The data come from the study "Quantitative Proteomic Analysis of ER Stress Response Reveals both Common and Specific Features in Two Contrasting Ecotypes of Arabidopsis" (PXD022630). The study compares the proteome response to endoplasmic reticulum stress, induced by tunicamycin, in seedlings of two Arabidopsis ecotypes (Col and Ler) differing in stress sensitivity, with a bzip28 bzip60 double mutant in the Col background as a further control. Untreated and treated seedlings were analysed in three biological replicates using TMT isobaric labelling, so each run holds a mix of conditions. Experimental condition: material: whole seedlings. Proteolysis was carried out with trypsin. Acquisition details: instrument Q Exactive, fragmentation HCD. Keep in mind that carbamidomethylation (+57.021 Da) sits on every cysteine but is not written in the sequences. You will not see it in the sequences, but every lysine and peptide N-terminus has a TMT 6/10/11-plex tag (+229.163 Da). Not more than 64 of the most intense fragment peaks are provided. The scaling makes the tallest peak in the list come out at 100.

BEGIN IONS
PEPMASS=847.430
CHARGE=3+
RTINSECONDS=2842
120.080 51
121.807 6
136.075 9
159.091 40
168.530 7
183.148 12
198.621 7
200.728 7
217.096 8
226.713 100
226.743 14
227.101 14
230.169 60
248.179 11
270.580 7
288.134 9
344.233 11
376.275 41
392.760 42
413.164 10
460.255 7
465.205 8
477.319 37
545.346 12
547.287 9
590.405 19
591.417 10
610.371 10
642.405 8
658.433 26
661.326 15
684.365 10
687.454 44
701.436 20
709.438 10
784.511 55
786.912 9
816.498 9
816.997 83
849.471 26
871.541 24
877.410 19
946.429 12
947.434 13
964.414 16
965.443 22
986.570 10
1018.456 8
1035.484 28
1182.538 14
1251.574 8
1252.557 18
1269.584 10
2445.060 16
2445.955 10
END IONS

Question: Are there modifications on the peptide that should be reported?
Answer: None to report.

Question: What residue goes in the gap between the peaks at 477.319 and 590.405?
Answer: Gap of 113.086 observed, consistent with residue mass 113.084 for leucine or isoleucine (L/I).

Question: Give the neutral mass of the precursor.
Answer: Neutral mass: 2539.268 Da; formula: (m/z − 1.00728) × 3.

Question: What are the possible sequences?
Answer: WMNSESAFSVWDSPPLTK - 99%

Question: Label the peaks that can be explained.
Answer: Imm-F (120.080), Imm-W (159.091), whole tag (230.169), y4++ (344.233), y1 (376.275), y5++ (392.760), y2 (477.319), b2 (547.287), y3 (590.405), y3 M+1 (591.417), b3 (661.326), y4 (687.454), y5 (784.511), y6 (871.541), b5 (877.410), b6-H2O (946.429), b6-H2O M+1 (947.434), y7 (986.570), b7-NH3 (1018.456), b7 (1035.484), b8 (1182.538), b9-H2O (1251.574), b9-NH3 (1252.557), b9 (1269.584)